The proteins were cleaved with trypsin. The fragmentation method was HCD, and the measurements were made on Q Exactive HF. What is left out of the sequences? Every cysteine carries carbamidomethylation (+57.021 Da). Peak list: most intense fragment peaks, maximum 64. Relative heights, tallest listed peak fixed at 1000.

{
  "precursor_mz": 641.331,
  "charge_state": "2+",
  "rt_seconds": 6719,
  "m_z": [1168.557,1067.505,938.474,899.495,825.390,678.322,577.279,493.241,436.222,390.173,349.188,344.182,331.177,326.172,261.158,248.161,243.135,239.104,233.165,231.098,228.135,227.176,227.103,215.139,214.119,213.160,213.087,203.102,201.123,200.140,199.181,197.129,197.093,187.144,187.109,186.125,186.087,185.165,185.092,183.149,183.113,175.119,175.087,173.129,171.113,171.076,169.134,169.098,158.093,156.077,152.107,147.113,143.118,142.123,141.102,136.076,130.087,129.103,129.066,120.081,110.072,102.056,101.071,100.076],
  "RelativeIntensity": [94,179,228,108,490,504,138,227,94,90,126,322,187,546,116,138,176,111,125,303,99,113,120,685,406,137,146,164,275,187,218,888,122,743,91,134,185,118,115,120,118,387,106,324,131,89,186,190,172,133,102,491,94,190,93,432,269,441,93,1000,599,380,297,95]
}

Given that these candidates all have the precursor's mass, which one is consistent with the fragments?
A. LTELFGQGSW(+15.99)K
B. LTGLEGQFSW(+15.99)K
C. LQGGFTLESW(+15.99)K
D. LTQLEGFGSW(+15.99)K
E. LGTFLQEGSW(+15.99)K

Selected: A, LTELFGQGSW(+15.99)K.

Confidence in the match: 90%
Assigned peaks:
ion	m/z
F immonium	120.081
b2-H2O	197.129
a2	187.144
b2	215.139
b3-H2O	326.172
y6	678.322
y1	147.113
y7	825.390
y1-H2O	129.103
E immonium	102.056
b3	344.182
TE internal	231.098
Q immonium	101.071
y1-NH3	130.087
y8	938.474
y4	493.241
y2-H2O	331.177
GQ internal	186.087
EL internal	243.135
GQ-CO internal	158.093
TE-CO internal	203.102
TE-H2O internal	213.087
y2	349.188
LF-CO internal	233.165
LF internal	261.158
y10	1168.557
y3	436.222